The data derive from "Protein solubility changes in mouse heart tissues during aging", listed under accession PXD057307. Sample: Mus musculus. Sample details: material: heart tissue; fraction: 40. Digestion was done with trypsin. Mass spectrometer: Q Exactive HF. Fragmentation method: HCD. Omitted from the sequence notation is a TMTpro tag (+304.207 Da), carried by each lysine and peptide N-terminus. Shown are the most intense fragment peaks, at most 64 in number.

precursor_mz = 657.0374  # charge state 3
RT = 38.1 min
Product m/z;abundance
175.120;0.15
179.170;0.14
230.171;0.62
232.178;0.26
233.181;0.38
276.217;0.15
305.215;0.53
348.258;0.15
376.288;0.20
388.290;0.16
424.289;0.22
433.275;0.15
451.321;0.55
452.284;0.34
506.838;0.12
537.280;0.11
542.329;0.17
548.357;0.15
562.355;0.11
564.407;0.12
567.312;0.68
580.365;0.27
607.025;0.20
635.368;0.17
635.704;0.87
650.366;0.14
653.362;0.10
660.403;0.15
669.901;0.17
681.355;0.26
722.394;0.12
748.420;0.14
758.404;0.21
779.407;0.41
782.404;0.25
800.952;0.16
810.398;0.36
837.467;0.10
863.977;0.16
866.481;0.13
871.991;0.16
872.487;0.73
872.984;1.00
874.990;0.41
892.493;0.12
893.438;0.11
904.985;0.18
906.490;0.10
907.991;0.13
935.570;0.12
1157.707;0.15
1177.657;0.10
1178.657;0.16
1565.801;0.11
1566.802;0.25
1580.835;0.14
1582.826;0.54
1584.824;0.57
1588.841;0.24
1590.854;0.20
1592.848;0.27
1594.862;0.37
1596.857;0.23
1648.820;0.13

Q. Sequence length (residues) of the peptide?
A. 8 amino acid residues.

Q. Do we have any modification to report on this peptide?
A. Yes - oxidation on M5.

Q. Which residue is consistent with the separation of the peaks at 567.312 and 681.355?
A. Subtraction gives 114.043, which matches the residue mass of asparagine (N) (114.043).

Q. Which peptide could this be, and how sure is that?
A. FDNEM[+15.9949]KEK (prob. 0.99)

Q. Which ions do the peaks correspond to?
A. parent-CH4SO+++ 635.704; b2+ 567.312; y1+ 451.321; cleaved tag 305.215; b4+ 810.398; b1+ 452.284; y2+ 580.365; b3+ 681.355; a4+ 782.404; a1+ 424.289; y3++ 506.838; b5-CH4SO+ 893.438; y2-H2O+ 562.355; a3+ 653.362

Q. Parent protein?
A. Nebulette (Nebl, Q0II04), residues 235 to 242.

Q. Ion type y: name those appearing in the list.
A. y1, y2 and y3.